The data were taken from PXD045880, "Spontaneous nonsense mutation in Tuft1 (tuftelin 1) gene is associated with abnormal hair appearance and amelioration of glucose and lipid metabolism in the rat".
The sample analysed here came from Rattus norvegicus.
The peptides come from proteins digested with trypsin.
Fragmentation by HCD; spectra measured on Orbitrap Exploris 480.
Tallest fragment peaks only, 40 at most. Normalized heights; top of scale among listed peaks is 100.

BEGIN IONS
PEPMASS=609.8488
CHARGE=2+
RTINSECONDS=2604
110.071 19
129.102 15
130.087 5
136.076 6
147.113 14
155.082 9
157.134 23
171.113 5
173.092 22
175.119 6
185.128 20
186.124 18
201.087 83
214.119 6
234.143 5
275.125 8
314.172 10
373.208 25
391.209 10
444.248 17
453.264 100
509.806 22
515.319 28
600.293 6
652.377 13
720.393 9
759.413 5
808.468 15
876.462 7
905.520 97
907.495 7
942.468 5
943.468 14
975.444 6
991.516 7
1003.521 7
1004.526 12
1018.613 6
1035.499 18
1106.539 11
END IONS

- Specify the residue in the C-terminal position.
  The residue is lysine (K).

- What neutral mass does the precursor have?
  From (m/z − 1.00728) × 2 we get 1217.683 Da.

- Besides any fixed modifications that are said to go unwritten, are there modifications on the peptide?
  No, none to report.

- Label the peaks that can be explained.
  * 147.113 = y1
* 234.143 = y2
* 515.319 = y5
* 652.377 = y6
* 808.468 = y8
* 905.520 = y9
* 453.264 = y9++
* 1018.613 = y10
* 509.806 = y10++
* 201.087 = b2
* 314.172 = b3
* 129.102 = y1-H2O
* 130.087 = y1-NH3
* 173.092 = a2
* 155.082 = internal PG
* 157.134 = internal LA-CO
* 185.128 = internal LA
* 391.209 = internal PGVH
* 110.071 = H immonium

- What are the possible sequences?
  1. AELPGVHPLASK, secure

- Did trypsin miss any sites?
  Zero.

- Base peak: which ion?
  m/z 453.264: y9++, the last 9 residues (PGVHPLASK), charge 2+.